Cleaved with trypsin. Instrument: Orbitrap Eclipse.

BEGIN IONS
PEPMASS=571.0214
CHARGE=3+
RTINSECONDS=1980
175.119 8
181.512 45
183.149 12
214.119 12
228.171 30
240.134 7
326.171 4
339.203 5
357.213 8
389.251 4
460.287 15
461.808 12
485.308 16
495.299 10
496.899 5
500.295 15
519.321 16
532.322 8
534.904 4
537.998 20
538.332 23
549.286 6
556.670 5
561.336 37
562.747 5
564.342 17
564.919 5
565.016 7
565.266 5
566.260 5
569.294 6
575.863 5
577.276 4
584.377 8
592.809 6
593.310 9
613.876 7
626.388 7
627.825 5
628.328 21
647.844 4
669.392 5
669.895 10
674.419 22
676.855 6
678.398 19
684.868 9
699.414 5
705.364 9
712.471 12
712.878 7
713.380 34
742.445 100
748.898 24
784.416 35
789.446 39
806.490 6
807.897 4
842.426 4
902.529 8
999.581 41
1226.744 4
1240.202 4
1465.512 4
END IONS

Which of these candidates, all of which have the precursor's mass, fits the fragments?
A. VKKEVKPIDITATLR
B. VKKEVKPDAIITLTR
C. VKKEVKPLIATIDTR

A

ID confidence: almost certain
Interpreted peaks: y(1) +R = 175.119; y(3) +TL = 389.251; y(4) +A = 460.287; y(5) +T = 561.336; y(6) +I = 674.419; y(7) +D = 789.446; y(8) +I = 902.529; y(9) +P = 999.581; y(9)++ = 500.295; y(10)++ +K = 564.342; y(11) +V = 1226.744; y(11)++ = 613.876; y(12)++ +E = 678.398; y(13)++ +K = 742.445; y(13)+++ = 495.299; y(14)++ +K = 806.490; y(14)+++ = 537.998; b(2) +VK = 228.171; b(4) +KE = 485.308; b(5) +V = 584.377; b(6) +K = 712.471; b(8)++ +PI = 461.808; b(9)++ +D = 519.321; b(10)++ +I = 575.863; b(11)++ +T = 626.388; y(12)-H2O++ = 669.392; precursor-H2O+++ = 565.016; internal-PID = 326.171; internal-KEV-H2O = 339.203; internal-KEV = 357.213; y(14)+++ isotope = 538.332